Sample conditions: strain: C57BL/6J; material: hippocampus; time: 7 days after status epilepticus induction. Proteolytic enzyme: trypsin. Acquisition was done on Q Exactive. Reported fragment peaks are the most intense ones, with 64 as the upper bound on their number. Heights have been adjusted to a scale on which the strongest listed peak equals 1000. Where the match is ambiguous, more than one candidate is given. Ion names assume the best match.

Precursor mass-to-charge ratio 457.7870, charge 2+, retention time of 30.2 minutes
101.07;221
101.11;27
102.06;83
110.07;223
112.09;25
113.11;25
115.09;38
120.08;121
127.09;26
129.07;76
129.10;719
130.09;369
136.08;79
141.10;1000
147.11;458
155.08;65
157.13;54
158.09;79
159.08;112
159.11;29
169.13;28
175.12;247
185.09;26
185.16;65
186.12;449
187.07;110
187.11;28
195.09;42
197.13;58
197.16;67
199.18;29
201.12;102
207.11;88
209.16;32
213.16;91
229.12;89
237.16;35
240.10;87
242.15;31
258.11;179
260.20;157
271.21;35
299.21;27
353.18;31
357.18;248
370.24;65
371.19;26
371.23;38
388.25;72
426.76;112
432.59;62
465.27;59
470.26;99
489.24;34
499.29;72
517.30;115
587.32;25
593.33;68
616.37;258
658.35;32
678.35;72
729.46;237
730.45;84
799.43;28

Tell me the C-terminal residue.
Lysine (K).

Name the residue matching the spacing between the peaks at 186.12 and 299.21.
That is a gap of 113.09, so it matches leucine or isoleucine (L/I) (residue mass 113.08).

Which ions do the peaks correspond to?
129.10 = y1-H2O | 147.11 = y1 | 186.12 = b1 | 130.09 = y1-NH3 | 616.37 = y5 | 357.18 = int. VEQ | 101.07 = Q immonium | 260.20 = y2 | 517.30 = y4 | 470.26 = int. LVEQ | 102.06 = E immonium | 388.25 = y3 | 499.29 = y4-H2O | 370.24 = y3-H2O | 371.23 = y3-NH3 | 271.21 = a2 | 101.11 = K immonium | 299.21 = b2

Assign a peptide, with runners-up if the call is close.
(cam)-KLVEQLK (prob. 90%)

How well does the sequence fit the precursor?
Since the calculated m/z is 457.7871, the error works out to -0.2 ppm.

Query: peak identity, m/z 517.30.
Assignment for m/z 517.30: y4, i.e. the last 4 residues (EQLK), charge 1+.

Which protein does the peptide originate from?
Luc7-like protein 3 (Luc7l3, Q5SUF2), residues 160 to 166; it is shared, with other genes numbering 1.

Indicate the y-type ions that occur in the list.
y1, y2, y3, y4 and y5.